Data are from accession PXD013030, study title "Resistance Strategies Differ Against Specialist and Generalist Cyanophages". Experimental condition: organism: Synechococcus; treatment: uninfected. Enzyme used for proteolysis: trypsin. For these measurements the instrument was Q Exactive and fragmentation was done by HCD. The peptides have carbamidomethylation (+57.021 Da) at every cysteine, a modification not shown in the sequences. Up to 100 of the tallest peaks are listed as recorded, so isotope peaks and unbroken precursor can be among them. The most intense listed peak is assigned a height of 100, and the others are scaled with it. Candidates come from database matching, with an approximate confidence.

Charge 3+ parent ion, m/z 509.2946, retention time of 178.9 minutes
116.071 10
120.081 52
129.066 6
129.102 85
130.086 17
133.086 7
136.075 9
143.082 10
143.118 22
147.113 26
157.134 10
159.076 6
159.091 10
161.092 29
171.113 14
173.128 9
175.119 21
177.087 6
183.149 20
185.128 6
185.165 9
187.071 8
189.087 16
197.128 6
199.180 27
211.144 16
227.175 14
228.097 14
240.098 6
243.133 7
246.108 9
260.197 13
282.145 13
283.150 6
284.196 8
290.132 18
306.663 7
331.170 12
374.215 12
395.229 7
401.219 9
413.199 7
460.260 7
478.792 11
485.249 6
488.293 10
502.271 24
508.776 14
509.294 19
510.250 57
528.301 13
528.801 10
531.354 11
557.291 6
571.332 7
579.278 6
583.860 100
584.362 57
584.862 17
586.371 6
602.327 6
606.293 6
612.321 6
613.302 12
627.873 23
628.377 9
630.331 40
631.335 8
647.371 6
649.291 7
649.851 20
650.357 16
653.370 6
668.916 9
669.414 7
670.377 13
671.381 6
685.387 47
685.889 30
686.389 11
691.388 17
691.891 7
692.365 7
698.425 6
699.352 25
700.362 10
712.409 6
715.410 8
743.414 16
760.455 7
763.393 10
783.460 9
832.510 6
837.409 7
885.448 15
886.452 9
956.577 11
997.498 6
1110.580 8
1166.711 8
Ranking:
  LLGLSGELLQQAQR (99%)
Theoretical neutral mass: 1524.8624 Da | Error: -0.3 ppm | Share of listed intensity explained: 16% | Bonds covered: 8 of 13 | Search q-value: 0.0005 | Residues the ladder does not order: L4-E7, A12-Q13
Ions assigned: y1 (175.119); a2 (199.180); b2 (227.175); b3 (284.196); y3 (374.215); y4-17 (485.249); y4 (502.271); parent^3+ (509.294); y5-17 (613.302); y5 (630.331); y5 M+1 (631.335); b7 (670.377); b7 M+1 (671.381); y6 (743.414); b8 (783.460)